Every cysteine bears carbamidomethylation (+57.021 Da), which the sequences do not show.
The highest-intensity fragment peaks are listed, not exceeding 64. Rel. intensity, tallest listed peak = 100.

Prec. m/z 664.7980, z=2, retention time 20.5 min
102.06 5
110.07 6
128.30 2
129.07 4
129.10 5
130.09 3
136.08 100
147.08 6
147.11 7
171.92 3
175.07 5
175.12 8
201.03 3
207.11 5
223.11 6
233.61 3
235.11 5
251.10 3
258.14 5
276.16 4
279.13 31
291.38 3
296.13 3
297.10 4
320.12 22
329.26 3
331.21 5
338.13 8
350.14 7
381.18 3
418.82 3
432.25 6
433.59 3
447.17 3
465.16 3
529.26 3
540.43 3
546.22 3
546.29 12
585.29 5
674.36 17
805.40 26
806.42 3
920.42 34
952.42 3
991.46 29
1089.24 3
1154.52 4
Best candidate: SSYADMQNTGVR [99%]
Modified residues: none; Error: -0.9 ppm; Cleavages seen: 9 of 11; Precursor neutral mass: 1327.581 Da; Residues whose order the peaks leave open: G10-V11
Annotation:
imm(Y) 136.08
a2 147.08
b2 175.07
y1 175.12
internal YA-CO 207.11
internal SY-CO 223.11
internal YA 235.11
internal SY 251.10
internal TGV 258.14
b3-H2O 320.12
y3 331.21
b3 338.13
internal YAD 350.14
y4 432.25
y5-NH3 529.26
y5 546.29
y6 674.36
y7 805.40
y8 920.42
y9 991.46
y10 1154.52

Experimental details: The protease used was trypsin. Measured on Q Exactive HF (HCD).